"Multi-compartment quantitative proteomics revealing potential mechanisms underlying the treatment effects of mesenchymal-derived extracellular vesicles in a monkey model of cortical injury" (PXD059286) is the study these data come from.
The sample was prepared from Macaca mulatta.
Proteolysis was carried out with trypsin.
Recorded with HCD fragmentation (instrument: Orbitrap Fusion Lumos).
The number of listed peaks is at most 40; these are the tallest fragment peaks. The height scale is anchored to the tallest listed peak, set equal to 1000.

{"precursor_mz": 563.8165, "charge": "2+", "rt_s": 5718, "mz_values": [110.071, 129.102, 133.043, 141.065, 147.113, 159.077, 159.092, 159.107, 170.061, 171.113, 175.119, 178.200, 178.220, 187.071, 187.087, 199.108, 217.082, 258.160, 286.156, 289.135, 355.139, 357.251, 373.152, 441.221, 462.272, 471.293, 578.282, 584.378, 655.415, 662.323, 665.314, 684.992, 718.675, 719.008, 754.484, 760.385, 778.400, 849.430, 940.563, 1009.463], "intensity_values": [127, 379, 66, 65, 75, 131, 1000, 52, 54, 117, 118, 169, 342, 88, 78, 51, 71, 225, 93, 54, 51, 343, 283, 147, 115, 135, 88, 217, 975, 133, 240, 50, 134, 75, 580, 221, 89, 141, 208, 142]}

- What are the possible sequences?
    GEWVALNPLK, probability 99%

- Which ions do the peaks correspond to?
  - y1-H2O+, 129.10
- y1+, 147.11
- a2+, 159.08
- imm W, 159.09
- internal VA, 171.11
- b2+, 187.07
- internal WV-CO, 258.16
- internal WV, 286.16
- b3-H2O+, 355.14
- y3+, 357.25
- b3+, 373.15
- y8-NH3++, 462.27
- y4+, 471.29
- y5+, 584.38
- y6+, 655.42
- y7+, 754.48
- b8-H2O+, 849.43
- y8+, 940.56

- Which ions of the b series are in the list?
  b2 and b3.